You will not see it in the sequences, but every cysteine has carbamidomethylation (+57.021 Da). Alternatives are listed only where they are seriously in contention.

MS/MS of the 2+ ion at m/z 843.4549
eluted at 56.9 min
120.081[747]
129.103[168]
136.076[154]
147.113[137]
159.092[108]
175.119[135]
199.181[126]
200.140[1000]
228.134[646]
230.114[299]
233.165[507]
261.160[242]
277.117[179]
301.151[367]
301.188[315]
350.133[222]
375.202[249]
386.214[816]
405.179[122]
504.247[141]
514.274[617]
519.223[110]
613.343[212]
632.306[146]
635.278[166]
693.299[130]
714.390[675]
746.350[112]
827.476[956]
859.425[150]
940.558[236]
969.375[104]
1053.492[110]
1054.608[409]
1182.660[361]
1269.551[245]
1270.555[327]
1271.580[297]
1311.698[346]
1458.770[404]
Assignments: {"120.08": "imm(F)", "175.12": "y1", "200.14": "a2", "228.13": "b2", "233.17": "internal-IF-CO", "261.16": "internal-IF", "277.12": "internal-FE", "375.20": "b3", "386.21": "y3", "405.18": "internal-FEQ", "504.25": "b4", "514.27": "y4", "519.22": "internal-FEQN", "613.34": "y5", "632.31": "b5", "714.39": "y6", "746.35": "b6", "827.48": "y7", "859.43": "b7", "940.56": "y8", "1054.61": "y9", "1182.66": "y10", "1311.70": "y11", "1458.77": "y12"}
Proposed peptide: NIFEQNILTVQPNR
Estimated probability: 99%
Mods: none
Elemental formula: C74H120N22O23
Mass error: +3.3 ppm
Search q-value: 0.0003
Organism: Psylliodes chrysocephalus
Neutral mass: 1684.895 Da
Order taken from the database: N1-I2, P12-N13

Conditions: The sample analysed here came from Psylliodes chrysocephalus. The sample: material: whole body, adult females (pool of 4). Digested with trypsin. The fragmentation method was HCD, and the measurements were made on Q Exactive.